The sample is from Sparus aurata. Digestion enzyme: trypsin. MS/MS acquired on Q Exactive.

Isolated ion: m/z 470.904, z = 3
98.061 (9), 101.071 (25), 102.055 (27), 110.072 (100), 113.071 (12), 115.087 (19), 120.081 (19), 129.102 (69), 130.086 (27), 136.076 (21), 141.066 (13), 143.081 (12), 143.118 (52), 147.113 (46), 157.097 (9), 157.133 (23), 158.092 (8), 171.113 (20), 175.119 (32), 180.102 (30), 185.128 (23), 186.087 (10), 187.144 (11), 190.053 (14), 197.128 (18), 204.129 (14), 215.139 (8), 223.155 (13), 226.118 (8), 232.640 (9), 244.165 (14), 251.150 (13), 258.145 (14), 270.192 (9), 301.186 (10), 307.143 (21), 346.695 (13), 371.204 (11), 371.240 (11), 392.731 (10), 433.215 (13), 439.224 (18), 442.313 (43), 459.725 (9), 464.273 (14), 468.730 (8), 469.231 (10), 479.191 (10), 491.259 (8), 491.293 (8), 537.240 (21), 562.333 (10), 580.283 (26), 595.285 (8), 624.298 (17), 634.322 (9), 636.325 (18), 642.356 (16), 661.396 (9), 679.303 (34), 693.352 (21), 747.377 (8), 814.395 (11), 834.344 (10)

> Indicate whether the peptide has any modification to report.
No, none to report.

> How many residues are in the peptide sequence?
The peptide is 12 residues long.

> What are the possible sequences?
{"RLHGLDEDAEQK": "99%"}

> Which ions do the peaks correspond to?
101.071 = imm(Q) | 102.055 = imm(E) | 110.072 = imm(H) | 129.102 = y1-H2O | 130.086 = y1-NH3 | 147.113 = y1 | 204.129 = b3++ | 232.640 = b4++ | 258.145 = y2-NH3 | 270.192 = b2 | 346.695 = b6++ | 459.725 = b8-H2O++ | 464.273 = b4 | 468.730 = b8++ | 834.344 = y7

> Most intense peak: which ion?
The signal at m/z 110.072 is annotated imm(H): the immonium ion of histidine.

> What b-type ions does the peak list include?
b2, b3, b4, b6 and b8.

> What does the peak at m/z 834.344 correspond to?
The peak at m/z 834.344 comes from y7, that is, the last 7 residues (DEDAEQK), charge 1+.